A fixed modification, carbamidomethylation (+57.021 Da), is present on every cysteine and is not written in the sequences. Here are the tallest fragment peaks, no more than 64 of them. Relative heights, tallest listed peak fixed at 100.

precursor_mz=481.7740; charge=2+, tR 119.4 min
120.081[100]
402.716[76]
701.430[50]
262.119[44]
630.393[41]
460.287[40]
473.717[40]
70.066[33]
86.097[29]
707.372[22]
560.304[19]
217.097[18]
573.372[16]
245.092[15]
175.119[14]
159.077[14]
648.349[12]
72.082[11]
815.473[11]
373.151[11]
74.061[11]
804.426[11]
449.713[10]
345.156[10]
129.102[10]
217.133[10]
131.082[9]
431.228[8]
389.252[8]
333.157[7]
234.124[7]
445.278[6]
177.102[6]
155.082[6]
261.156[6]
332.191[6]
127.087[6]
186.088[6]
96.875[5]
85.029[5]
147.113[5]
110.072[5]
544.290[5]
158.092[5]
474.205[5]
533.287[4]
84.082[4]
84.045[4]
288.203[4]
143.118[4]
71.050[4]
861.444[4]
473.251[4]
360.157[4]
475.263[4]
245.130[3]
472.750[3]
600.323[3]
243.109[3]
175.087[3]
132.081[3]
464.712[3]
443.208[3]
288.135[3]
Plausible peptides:
1. FNAGLATLR | 0.99
Matched intensity: 49% | Bond coverage: 8 of 8
Assignments: 74.061: imm. T; 86.097: imm. L/I; 120.081: imm. F; 158.092: y1-NH3+; 175.119: y1+; 186.088: int. NA; 234.124: a2+; 243.109: int. NAG; 245.092: b2-NH3+; 262.119: b2+; 288.203: y2+; 333.157: b3+; 373.151: b4-NH3+; 389.252: y3+; 460.287: y4+; 573.372: y5+; 630.393: y6+; 701.430: y7+; 815.473: y8+

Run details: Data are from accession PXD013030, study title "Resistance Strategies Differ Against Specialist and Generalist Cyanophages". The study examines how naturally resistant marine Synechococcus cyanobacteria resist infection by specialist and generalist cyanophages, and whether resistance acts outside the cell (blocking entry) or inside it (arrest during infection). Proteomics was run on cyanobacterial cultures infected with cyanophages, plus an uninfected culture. Recorded for this sample: organism: Synechococcus; treatment: cyanophage infection. Protein cleavage by trypsin. Instrument: Q Exactive; fragmentation: HCD.